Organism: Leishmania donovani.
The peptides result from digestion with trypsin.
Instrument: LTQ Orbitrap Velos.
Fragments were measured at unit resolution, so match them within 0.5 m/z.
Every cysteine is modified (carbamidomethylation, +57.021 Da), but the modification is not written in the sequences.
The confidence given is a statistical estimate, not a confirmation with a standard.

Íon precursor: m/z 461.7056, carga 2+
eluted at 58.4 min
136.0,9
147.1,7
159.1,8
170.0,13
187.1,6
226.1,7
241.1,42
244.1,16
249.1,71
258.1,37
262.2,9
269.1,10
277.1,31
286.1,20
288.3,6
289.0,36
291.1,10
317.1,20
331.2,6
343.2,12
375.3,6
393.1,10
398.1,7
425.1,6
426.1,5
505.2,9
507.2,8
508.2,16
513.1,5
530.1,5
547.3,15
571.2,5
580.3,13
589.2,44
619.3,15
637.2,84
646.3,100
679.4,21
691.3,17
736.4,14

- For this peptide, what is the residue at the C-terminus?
  K = lysine.

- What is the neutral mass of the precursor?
  The calculation (m/z − 1.00728) × 2 returns 921.397 Da.

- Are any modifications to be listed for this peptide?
  No modifications to list.

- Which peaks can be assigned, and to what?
  147.1 (y1), 262.2 (y2), 393.1 (y3), 508.2 (y4), 637.2 (y5), 736.4 (y6), 286.1 (b2), 530.1 (b4), 244.1 (y2-H2O), 375.3 (y3-H2O), 619.3 (y5-H2O), 398.1 (b3-NH3), 258.1 (a2)

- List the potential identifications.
  WVEDMDK - 0.99

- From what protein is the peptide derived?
  Probable eukaryotic initiation factor 4A (LDBPK_320410, A0A3Q8IF94), residues 368 to 374 (not unique: other genes encoding it, 2).

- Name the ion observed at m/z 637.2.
  m/z 637.2 is y5: the last 5 residues (EDMDK), charge 1+.

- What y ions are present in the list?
  y1, y2, y3, y4, y5 and y6.

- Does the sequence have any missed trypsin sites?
  No, none.